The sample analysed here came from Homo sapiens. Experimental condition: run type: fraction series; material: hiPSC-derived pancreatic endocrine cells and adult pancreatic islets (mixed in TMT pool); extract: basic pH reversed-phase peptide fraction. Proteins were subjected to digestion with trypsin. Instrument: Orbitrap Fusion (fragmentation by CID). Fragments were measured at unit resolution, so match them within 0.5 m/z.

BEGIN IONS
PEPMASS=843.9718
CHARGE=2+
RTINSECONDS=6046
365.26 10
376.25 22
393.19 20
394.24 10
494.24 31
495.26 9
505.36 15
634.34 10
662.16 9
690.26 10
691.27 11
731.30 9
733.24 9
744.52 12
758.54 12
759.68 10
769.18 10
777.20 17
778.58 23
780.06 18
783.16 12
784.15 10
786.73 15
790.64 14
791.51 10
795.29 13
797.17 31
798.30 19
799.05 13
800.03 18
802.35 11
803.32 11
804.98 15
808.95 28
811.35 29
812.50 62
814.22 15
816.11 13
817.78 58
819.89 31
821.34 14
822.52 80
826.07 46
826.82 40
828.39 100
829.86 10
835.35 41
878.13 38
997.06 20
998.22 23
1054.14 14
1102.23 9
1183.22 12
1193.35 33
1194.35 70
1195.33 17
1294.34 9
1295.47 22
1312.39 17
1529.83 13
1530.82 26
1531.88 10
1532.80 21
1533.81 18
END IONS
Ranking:
1) [+229.1629]-YTPVSIYEEK[+229.1629] (confident)
Modified residues: a TMT 6/10/11-plex tag on the N-terminus and a TMT 6/10/11-plex tag on K10; Elemental formula: C73[13C]8H125N13[15N]2O23; Explained intensity: 17%; Taxon: Homo sapiens; Observed mass: 1685.929 Da; Order not shown by the fragments: P3-V4
Ion assignments:
ion	m/z
y8	1193.35
y4	797.17
b2	494.24
y1	376.25
b1	393.19
y4 isotope	798.30
b5	777.20
y2	505.36
b4	690.26
y3	634.34
a1	365.26
b2 isotope	495.26
a4	662.16